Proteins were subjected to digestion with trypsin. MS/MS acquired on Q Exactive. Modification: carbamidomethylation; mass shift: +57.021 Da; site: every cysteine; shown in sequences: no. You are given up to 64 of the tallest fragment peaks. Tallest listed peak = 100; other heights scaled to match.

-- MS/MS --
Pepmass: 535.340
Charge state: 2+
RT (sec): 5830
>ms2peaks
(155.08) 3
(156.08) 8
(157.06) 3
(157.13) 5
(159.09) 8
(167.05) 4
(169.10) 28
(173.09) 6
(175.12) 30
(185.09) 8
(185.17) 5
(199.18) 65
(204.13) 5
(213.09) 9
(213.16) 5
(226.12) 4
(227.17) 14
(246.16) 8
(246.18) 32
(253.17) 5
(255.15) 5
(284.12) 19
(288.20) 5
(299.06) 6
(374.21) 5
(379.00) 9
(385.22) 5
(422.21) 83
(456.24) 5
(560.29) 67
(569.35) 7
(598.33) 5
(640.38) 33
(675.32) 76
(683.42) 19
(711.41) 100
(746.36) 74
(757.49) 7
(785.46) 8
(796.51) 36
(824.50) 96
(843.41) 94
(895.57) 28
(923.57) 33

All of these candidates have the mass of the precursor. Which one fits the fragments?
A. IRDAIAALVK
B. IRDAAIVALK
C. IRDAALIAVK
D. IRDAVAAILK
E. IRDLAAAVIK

A (IRDAIAALVK). Tally of matched b and y ions: 7 for A, 3 for B, 5 for C, 2 for D and 5 for E.

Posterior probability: 99%
Explained peaks: y2 at 246.18; b2-NH3 at 253.17; b3 at 385.22; b5 at 569.35; b6 at 640.38; a7 at 683.42; b7 at 711.41; b8 at 824.50; a9 at 895.57; b9 at 923.57
Likely interfering peptide: LLPADWQAR (2+), giving y1 at 175.12; b2 at 227.17; y2 at 246.16; y3 at 374.21; y4 at 560.29; y5 at 675.32; y6 at 746.36; y7 at 843.41